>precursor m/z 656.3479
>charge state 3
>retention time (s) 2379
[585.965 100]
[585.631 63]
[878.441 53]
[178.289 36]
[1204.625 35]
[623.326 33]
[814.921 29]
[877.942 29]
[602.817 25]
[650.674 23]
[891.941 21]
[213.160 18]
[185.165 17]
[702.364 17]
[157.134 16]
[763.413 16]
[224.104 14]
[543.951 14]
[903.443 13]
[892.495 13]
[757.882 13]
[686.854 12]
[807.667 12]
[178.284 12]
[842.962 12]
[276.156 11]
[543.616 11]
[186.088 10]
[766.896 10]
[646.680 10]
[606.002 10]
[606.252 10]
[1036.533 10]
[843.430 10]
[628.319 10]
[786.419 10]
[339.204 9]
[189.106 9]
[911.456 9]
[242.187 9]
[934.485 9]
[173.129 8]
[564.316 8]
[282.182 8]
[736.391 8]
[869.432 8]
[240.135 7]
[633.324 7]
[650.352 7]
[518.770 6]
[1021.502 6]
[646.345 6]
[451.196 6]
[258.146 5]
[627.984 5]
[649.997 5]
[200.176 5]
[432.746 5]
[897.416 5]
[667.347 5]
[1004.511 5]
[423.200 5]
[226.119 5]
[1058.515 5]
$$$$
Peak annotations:
276.156	y2
736.391	y6
432.746	y7++
1036.533	y9
518.770	y9++
1204.625	y11
602.817	y11++
702.364	y13++
814.921	y15++
843.430	y16++
877.942	y17++
585.631	y17+++
934.485	y18++
623.326	y18+++
213.160	b2
282.182	b3
339.204	b4
564.316	b6
763.413	b8
258.146	y2-H2O
757.882	y14-NH3++
869.432	y17-NH3++
185.165	a2
650.674	prec-NH3+++
224.104	int S(-18.01)GP
226.119	int PAG
240.135	int LS(-18.01)G
585.965	y17+++ isotope
878.441	y17++ isotope
First choice: VLS(-18.01)GPQAQPAGDKAEFIEK (confidence 90%)
Mods: dehydration on S3 | Calculated mass: 1966.0160 Da | Backbone bonds with an ion: 10 of 18 | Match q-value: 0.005 | Neutral mass: 1966.022 Da

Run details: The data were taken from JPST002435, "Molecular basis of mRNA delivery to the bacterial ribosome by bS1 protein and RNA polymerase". Origin (species): Escherichia coli. Conditions of this sample: fraction: peptide SEC fraction 9. The peptides come from proteins digested with trypsin. Spectra were acquired by HCD fragmentation; the instrument was Orbitrap Fusion Lumos.